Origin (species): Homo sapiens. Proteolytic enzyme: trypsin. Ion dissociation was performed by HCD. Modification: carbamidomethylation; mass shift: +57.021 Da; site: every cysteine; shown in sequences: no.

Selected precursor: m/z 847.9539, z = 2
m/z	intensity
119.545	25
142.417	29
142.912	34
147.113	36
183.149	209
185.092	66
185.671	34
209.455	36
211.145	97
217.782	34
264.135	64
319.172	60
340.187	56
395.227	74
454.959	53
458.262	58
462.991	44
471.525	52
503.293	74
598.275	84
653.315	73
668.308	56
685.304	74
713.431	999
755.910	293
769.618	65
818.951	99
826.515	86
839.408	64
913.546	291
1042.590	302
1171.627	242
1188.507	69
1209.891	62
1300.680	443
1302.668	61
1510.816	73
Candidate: PSPIQ[Deamidated]EESIPIALSGR - firm
Modifications: deamidation on Q5 | Formula: C74H123N19O26 | Precursor error: +2.7 ppm | Protein match: Probable ATP-dependent RNA helicase DDX6 (DDX6, P26196) | Neutral mass: 1693.893 Da | Order not fixed by the main ion series: P1-S2, P3-I4, P10-I11, A12-L13, S14-R16
Explained peaks: [(183.149, "int(PI-CO)"), (185.092, "b2"), (211.145, "int(PI)"), (264.135, "b3-H2O"), (319.172, "y3"), (340.187, "int(PIQ[Deamidated])"), (395.227, "b4"), (503.293, "y5"), (598.275, "int(PIQ[Deamidated]EE)"), (653.315, "b6"), (685.304, "int(PIQ[Deamidated]EES)"), (713.431, "y7"), (755.910, "y14(2+)"), (826.515, "y8"), (913.546, "y9"), (1042.590, "y10"), (1171.627, "y11"), (1300.680, "y12"), (1510.816, "y14")]